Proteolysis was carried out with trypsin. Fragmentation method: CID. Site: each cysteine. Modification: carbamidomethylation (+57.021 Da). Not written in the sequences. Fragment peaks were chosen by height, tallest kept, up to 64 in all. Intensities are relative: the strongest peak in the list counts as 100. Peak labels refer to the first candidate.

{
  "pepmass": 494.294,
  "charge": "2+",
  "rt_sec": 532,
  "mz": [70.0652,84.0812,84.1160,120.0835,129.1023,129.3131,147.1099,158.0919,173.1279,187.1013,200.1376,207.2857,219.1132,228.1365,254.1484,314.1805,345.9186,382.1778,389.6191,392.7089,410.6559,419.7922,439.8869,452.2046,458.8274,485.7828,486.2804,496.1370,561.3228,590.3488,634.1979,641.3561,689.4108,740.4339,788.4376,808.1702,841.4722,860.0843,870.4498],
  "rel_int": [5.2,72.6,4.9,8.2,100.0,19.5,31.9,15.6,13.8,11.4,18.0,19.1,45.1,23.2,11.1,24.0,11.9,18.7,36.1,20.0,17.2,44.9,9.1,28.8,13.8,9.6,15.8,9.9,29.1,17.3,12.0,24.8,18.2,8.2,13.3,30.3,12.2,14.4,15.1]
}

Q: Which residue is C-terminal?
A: Lysine (K).

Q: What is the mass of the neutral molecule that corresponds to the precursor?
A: The value is 986.573 Da, the product of (m/z − 1.00728) and 2.

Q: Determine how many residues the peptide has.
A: It has 9 residues.

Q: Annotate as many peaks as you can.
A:
y1: 147.1099
y5: 561.3228
y7: 788.4376
b2: 200.1376
b3: 314.1805
b6: 641.3561
b7: 740.4339
b8: 841.4722
y1-H2O: 129.1023
precursor-NH3 2+: 485.7828
imm. K-NH3: 84.0812

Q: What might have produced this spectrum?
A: KANLVDVTK, secure

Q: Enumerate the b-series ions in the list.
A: b2, b3, b6, b7 and b8.